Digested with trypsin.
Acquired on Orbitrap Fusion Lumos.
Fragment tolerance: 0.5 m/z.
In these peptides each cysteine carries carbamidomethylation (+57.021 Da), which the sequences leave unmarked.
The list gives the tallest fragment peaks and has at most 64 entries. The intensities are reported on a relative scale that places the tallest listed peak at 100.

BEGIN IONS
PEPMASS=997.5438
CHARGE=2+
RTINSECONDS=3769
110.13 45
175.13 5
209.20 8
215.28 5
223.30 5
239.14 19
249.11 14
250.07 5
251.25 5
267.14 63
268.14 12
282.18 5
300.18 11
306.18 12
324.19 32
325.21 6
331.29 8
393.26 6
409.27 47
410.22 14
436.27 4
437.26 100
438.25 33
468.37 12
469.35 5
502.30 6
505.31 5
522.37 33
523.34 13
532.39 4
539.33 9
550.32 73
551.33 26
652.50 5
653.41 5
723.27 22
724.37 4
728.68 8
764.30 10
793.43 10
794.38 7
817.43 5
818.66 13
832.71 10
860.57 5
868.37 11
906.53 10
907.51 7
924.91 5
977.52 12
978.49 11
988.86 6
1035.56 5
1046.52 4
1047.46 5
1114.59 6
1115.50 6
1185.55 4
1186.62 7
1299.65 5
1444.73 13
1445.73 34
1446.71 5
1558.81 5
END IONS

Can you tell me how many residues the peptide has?
19 residues long.

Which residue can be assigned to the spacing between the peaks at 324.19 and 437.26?
A gap of 113.07 fits leucine or isoleucine (L/I), residue mass 113.08.

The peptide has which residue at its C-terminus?
K (lysine).

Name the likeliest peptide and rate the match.
1. HEGIIPALESSHALAHALK, probability 99%

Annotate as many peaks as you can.
b4 = 437.26, b5 = 550.32, b2 = 267.14, a4 = 409.27, a5 or y5-NH3 = 522.37, b4 isotope = 438.25, b3 = 324.19, b5 isotope = 551.33, y14++ = 723.27, a2 = 239.14, b2-H2O = 249.11, y14 = 1444.73, y4 = 468.37, b3-H2O = 306.18, b16++ = 832.71, y5 = 539.33, b14++ = 728.68, y3 = 331.29, y6 = 652.50, y4 isotope = 469.35, b10 = 1047.46, y8 = 860.57, b5-H2O = 532.39

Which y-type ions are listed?
y3, y4, y5, y6, y8 and y14.

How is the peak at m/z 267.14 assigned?
m/z 267.14 is due to b2, that is, the first 2 residues (HE), charge 1+.